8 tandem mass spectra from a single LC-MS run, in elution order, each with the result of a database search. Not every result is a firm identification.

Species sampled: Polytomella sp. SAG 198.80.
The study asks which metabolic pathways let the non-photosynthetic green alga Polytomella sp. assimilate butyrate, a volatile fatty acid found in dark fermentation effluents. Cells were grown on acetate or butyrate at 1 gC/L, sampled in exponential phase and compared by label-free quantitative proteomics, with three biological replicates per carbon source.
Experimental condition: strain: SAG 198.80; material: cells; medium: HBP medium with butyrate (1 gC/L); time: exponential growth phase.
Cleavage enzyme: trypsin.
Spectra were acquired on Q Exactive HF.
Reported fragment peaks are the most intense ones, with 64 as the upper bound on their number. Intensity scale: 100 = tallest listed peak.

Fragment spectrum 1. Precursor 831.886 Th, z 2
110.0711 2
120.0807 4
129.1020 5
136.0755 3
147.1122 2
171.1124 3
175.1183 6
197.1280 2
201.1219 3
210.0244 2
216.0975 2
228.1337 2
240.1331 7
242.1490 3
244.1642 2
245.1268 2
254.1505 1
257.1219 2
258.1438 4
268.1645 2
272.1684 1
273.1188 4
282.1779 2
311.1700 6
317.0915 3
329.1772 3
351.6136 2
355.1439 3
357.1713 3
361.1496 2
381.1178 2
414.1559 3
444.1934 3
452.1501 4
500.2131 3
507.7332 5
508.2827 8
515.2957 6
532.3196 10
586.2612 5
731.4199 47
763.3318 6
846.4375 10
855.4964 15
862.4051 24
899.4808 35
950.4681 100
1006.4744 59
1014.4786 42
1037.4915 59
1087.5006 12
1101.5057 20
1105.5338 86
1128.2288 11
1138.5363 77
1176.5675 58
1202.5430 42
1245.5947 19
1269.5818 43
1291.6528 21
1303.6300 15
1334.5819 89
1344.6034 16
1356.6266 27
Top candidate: AAVSMTSPFM[Oxidation]DAYVR selected as M+1
Chance of being right: 80%
Other possibilities: none found
Peak annotations: {"120.0807": "immonium F", "136.0755": "immonium Y", "175.1183": "y1", "242.1490": "b3", "311.1700": "b4-H2O", "329.1772": "b4", "507.7332": "y8++", "508.2827": "y4", "950.4681": "y8-CH4SO", "1014.4786": "y8", "1101.5057": "y9", "1202.5430": "y10", "1269.5818": "y11-CH4SO", "1356.6266": "y12-CH4SO"}

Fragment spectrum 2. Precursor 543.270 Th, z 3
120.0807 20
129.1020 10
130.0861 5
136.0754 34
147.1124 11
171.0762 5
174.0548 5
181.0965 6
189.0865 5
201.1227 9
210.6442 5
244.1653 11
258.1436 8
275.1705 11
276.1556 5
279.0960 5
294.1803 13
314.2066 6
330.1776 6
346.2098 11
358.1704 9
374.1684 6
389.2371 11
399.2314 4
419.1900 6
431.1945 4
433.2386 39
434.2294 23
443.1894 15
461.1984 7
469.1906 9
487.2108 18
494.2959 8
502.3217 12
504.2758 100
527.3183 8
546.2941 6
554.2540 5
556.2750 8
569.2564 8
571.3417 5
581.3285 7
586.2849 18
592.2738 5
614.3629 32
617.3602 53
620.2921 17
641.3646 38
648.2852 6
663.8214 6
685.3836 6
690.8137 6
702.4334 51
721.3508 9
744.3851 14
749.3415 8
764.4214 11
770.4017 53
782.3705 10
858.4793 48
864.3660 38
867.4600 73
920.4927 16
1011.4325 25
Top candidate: NN[Deamidated]KEVYDFLASAGAK
Chance of being right: 50%
Other possibilities: N[Deamidated]NKEVYDFLASAGAK, 45%
The doubt is over which residue is modified.
Source protein: Aconitase/3-isopropylmalate dehydratase large subunit alpha/beta/alpha domain-containing protein (PPAR00522_LOCUS18566, A0A7S0YM73)
Peak annotations for the leading candidate: {"120.0807": "immonium F", "129.1020": "y1-H2O", "130.0861": "y1-NH3", "136.0754": "immonium Y", "147.1124": "y1", "171.0762": "b3-NH3++", "201.1227": "y2-NH3", "258.1436": "y3-NH3", "275.1705": "y3", "279.0960": "int YD", "330.1776": "a3", "346.2098": "y4", "358.1704": "b3", "433.2386": "y5", "487.2108": "b4", "504.2758": "y6", "554.2540": "b9-NH3++", "569.2564": "b5-NH3", "586.2849": "b5", "617.3602": "y7", "721.3508": "a6", "749.3415": "b6", "764.4214": "y8", "864.3660": "b7", "1011.4325": "b8"}

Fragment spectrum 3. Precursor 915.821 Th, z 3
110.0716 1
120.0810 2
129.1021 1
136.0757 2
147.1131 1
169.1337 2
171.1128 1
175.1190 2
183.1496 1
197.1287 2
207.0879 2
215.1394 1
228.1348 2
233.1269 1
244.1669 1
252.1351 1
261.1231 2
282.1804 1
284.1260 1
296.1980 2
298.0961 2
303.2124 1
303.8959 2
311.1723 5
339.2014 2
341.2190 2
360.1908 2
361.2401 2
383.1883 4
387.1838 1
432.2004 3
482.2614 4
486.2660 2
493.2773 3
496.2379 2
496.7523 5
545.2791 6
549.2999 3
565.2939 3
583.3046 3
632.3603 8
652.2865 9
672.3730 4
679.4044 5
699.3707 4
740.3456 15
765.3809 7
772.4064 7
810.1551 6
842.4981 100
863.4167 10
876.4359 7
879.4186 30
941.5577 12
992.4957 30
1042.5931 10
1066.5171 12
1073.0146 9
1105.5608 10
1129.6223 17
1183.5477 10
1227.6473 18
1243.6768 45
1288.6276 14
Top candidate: HC[Carbamidomethyl]P[Oxidation]GAILNIISNPVNSTVPIAAETLK
Chance of being right: 35%
Other possibilities: none found
Peak annotations: {"110.0716": "immonium H", "129.1021": "y1-H2O", "147.1131": "y1", "169.1337": "int PV-CO", "197.1287": "int PV", "215.1394": "int TL", "228.1348": "int LN", "282.1804": "int PIA", "298.0961": "b2", "311.1723": "int NPV", "341.2190": "int ILN", "361.2401": "y3", "383.1883": "b7++", "482.2614": "int PIAAE", "496.7523": "b9++", "583.3046": "int PIAAET", "632.3603": "y6", "652.2865": "b6", "765.3809": "b7", "842.4981": "y8", "879.4186": "b8", "941.5577": "y9", "992.4957": "b9", "1105.5608": "b10", "1243.6768": "y12", "1288.6276": "b12-H2O"}

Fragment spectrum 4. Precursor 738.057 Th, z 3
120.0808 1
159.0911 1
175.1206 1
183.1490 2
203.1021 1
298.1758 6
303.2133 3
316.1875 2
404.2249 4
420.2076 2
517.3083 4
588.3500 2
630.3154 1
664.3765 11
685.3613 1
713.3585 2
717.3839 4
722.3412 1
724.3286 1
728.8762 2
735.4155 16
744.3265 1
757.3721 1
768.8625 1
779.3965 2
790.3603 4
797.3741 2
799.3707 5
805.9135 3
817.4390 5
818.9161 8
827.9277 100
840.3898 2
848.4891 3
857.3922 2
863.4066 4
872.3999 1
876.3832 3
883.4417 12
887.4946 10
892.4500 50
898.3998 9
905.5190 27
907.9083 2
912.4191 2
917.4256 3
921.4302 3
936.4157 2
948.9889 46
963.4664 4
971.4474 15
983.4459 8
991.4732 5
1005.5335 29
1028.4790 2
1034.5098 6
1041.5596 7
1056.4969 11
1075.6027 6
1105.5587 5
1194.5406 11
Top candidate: no reliable match

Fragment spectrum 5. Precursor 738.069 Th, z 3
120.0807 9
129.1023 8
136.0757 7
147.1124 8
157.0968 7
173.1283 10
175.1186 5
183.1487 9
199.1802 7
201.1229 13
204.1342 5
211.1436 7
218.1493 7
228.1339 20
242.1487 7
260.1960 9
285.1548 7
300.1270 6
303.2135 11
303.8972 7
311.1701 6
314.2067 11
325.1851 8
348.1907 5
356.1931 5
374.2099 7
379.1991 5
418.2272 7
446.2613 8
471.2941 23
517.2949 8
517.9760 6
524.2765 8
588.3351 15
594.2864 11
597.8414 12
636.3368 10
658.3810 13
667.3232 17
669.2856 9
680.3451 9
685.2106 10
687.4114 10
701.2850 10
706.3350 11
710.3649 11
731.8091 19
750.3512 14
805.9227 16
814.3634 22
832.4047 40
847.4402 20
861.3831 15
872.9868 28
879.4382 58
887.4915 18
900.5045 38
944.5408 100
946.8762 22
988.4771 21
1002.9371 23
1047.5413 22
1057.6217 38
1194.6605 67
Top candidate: VGALLM[Oxidation]VDMAHISGLVAAGELK selected as M+1
Chance of being right: 90%
Other possibilities: VGALLMVDM[Oxidation]AHISGLVAAGELK selected as M+1, 10%
The doubt is over which residue is modified.
Peak annotations for the leading candidate: {"129.1023": "a2", "147.1124": "y1", "157.0968": "b2", "173.1283": "int IS-CO", "201.1229": "int IS", "228.1339": "b3", "242.1487": "int GAL", "260.1960": "y2", "374.2099": "int LLM[Oxidation]", "446.2613": "y4", "517.2949": "y5", "588.3351": "y6", "597.8414": "y12++", "687.4114": "y7", "805.9227": "y16++", "879.4382": "y17++", "944.5408": "y10", "1047.5413": "y21-H2O++", "1057.6217": "y11", "1194.6605": "y12"}

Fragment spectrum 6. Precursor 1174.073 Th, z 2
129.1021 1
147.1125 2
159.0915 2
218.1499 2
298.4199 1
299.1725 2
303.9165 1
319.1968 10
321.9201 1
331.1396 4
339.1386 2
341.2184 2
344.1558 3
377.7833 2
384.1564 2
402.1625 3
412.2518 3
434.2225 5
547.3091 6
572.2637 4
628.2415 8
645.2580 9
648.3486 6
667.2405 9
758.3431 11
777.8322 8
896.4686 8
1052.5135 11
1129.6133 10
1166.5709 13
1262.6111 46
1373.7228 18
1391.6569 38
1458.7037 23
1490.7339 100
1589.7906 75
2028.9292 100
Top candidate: WGSAGADIVVESTGVFTTLDTAK with a sodium ion in place of a proton (+21.982 Da) (unlocalised)
Chance of being right: 90%
Other possibilities: none found
Peak annotations: {"129.1021": "y1-H2O", "147.1125": "y1", "159.0915": "immonium W", "218.1499": "y2", "319.1968": "y3", "331.1396": "b3", "434.2225": "y4", "547.3091": "y5", "645.2580": "b7", "648.3486": "y6", "758.3431": "b8", "896.4686": "y8", "1052.5135": "y21++", "1391.6569": "y13", "1490.7339": "y14", "1589.7906": "y15", "2028.9292": "b20"}

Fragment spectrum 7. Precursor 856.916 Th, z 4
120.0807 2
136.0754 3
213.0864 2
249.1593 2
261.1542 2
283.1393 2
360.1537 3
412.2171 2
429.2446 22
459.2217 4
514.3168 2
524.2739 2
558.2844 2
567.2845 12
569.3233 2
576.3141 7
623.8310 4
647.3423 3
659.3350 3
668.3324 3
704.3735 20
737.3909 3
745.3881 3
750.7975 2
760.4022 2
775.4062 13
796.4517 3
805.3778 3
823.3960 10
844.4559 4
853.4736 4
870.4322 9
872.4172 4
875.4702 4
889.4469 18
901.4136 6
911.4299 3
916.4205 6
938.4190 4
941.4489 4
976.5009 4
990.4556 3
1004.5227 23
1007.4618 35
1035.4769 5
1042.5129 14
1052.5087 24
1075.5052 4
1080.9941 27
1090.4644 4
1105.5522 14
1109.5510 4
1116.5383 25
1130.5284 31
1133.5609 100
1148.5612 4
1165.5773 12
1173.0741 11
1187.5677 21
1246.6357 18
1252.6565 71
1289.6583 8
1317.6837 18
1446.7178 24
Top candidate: no confident match

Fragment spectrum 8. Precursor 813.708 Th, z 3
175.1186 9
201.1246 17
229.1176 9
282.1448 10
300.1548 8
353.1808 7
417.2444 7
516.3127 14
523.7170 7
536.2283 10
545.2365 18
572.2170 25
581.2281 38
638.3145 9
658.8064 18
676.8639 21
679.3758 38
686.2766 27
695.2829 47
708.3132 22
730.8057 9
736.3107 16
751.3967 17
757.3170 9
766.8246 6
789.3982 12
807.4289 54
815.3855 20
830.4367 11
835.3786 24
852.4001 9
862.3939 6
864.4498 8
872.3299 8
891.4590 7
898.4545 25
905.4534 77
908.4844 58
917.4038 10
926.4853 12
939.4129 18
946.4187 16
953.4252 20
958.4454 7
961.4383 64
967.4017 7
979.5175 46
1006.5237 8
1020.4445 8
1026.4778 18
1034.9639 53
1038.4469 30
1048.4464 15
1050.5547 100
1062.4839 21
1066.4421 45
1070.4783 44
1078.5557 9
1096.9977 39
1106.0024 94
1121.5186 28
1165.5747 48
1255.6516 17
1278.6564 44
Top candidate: EVAAFAQFGSDLDAATQYVLER with a calcium ion in place of two protons (+37.947 Da) (unlocalised)
Chance of being right: 90%
Other possibilities: none found
Source protein: ATP synthase subunit alpha (PPAR00522_LOCUS16928, A0A7S0V9Y1)
Peak annotations: {"175.1186": "y1", "201.1246": "a2", "229.1176": "b2", "282.1448": "b3-H2O", "300.1548": "b3", "353.1808": "b4-H2O", "417.2444": "y3", "516.3127": "y4", "679.3758": "y5", "807.4289": "y6", "891.4590": "y7-NH3", "908.4844": "y7", "917.4038": "y16-NH3++", "961.4383": "y17++", "979.5175": "y8", "1034.9639": "y18++", "1050.5547": "y9", "1070.4783": "y19++", "1096.9977": "y20-H2O++", "1106.0024": "y20++", "1165.5747": "y10", "1278.6564": "y11"}